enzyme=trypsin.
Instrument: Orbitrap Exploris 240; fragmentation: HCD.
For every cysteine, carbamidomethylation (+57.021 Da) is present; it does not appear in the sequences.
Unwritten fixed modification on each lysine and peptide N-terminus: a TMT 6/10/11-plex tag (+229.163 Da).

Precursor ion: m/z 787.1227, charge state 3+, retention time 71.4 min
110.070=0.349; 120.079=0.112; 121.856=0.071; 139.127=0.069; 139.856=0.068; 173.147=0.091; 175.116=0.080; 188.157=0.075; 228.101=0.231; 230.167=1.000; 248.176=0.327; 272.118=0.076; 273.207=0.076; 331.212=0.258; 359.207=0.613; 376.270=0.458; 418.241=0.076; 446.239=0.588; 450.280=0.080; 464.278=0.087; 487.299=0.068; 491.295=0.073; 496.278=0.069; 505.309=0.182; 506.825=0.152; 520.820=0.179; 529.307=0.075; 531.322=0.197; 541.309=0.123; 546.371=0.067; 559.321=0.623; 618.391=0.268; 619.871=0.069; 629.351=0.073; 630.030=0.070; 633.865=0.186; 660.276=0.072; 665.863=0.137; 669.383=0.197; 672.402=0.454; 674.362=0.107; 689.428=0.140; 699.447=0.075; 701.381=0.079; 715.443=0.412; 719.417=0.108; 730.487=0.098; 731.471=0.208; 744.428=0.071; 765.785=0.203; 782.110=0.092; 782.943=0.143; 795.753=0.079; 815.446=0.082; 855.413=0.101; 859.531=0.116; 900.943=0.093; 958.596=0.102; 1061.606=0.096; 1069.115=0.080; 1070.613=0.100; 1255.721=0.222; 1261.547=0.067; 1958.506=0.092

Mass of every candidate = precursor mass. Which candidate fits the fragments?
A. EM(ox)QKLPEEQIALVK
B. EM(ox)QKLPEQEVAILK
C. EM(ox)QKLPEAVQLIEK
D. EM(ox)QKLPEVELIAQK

(C)
Ion types: b and y; matched: 5 for A, 5 for B, 10 for C and 5 for D.

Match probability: 0.99
What each peak is: y1 +K = 376.270; y2 +E = 505.309; y3 +I = 618.391; y4 +L = 731.471; y5 +Q = 859.531; y6 +V = 958.596; y9 +PEA = 1255.721; b1 +E = 359.207; b4²⁺ +M(ox)QK = 496.278; b7²⁺ +LPE = 665.863; b8²⁺ +A = 701.381; y2-H2O = 487.299; a1 = 331.212; prec-CH4SO³⁺ = 765.785; cleaved tag = 230.167